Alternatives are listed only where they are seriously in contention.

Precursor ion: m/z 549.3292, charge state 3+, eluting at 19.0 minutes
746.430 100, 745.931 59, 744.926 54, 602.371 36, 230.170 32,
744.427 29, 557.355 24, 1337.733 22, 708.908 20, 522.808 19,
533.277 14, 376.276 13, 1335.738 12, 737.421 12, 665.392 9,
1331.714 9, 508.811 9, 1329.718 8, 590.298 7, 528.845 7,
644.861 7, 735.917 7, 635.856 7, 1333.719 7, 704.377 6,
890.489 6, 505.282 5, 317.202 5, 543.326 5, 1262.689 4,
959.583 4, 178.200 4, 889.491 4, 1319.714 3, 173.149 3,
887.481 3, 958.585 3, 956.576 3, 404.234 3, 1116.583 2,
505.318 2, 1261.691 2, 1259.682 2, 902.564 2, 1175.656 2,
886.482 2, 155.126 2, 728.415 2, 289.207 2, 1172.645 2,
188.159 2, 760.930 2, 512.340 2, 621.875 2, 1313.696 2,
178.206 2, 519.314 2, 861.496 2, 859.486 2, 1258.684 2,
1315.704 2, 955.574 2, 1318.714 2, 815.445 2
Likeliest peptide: (tmt)-SSEGPK(tmt)PEK(tmt)
How sure: almost certain, 99%
Molecular formula: C64[13C]12H127N14[15N]3O22
Bonds covered: 7 of 8
Protein match: Protein PRRC2C (Prrc2c, Q3TLH4)
Organism: Mus musculus
Order taken from the database: P5-K6
What each peak is: whole tag at 230.170, a1 at 289.207, b1 at 317.202, y1 at 376.276, b2 at 404.234, a3 at 505.282, y2 at 505.318, internal GPK(tmt) at 512.340, b6++ at 522.808, y5++ at 528.845, b3 at 533.277, parent-H2O+++ at 543.326, y6++ at 557.355, b4 at 590.298, y3 at 602.371, y7++ at 621.875, b8++ at 635.856, y8++ at 665.392

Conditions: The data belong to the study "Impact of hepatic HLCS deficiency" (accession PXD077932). The sample was taken from Mus musculus. Sample details: run type: fraction series; material: liver; genotype: Hlcs floxed; time: 24 h fasted; tmt mix: eGFP-injected control and iCre-injected Hlcs liver knockout; fraction: 2. Digested with trypsin. The mass spectrometer used was Orbitrap Fusion Lumos, with HCD as the fragmentation method.